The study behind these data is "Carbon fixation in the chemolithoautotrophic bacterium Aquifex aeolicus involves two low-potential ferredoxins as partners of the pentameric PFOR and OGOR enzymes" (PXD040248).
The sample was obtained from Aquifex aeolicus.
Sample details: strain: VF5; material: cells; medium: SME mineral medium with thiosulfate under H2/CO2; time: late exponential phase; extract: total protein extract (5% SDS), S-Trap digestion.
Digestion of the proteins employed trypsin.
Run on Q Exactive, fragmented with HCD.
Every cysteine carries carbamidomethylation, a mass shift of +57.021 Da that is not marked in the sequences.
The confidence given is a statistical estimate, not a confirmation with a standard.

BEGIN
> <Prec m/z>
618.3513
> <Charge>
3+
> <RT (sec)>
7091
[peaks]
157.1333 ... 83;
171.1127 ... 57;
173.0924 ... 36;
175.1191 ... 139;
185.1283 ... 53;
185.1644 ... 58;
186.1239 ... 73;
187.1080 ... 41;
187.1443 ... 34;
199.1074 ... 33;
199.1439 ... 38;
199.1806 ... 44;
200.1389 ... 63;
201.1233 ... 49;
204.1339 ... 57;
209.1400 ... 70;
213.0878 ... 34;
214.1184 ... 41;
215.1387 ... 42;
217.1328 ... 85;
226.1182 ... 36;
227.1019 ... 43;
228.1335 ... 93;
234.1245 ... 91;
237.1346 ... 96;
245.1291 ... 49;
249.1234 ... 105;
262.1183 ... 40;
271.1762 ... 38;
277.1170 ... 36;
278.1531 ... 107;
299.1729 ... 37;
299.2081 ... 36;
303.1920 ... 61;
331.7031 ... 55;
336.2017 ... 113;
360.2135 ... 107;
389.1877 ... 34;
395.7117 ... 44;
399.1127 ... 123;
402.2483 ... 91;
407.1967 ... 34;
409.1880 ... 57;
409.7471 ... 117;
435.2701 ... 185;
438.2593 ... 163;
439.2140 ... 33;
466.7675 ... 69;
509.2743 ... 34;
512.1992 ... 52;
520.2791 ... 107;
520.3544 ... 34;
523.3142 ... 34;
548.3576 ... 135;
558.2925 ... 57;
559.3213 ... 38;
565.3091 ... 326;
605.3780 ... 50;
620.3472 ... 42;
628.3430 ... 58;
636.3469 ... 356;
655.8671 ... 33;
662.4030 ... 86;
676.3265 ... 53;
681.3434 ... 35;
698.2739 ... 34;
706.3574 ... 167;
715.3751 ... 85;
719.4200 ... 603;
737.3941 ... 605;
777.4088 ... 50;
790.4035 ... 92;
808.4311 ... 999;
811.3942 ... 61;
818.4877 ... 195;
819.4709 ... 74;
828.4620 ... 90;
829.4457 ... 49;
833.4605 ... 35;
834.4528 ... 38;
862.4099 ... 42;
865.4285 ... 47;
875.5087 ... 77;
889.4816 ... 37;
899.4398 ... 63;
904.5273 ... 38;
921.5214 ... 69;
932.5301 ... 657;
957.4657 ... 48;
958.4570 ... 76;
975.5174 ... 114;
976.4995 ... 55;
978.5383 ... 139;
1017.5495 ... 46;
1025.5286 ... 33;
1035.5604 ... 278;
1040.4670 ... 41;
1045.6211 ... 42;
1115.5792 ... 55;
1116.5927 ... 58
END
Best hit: HVVVIGGGVGGIATAYNLR
Confidence: 0.99
Formula: C83H137N25O23; Share of listed intensity explained: 66%; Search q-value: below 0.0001; Source protein: Sulfide-quinone reductase (sqr, O67931)
Identified fragments:
int IA-CO: 157.13
int IG: 171.11
int AT: 173.09
y1: 175.12
int IA: 185.13
int VV: 199.14
int NL-CO: 200.14
a2: 209.14
int GGV: 214.12
int NL: 228.13
b2: 237.13
y2-NH3: 271.18
int GGIA: 299.17
b6++: 303.19
b7++: 331.70
b3: 336.20
b8++: 360.21
y7-H2O++: 395.71
y3: 402.25
b9++: 409.75
b4: 435.27
b10++: 438.26
b11++: 466.77
y10-H2O++: 509.27
b12++: 523.31
b5: 548.36
y4: 565.31
b6: 605.38
y5: 636.35
b7: 662.40
b8: 719.42
y6: 737.39
y7: 808.43
b9: 818.49
b10: 875.51
y8: 921.52
b11: 932.53
y9: 978.54
y10-H2O: 1017.55
y10: 1035.56
b12: 1045.62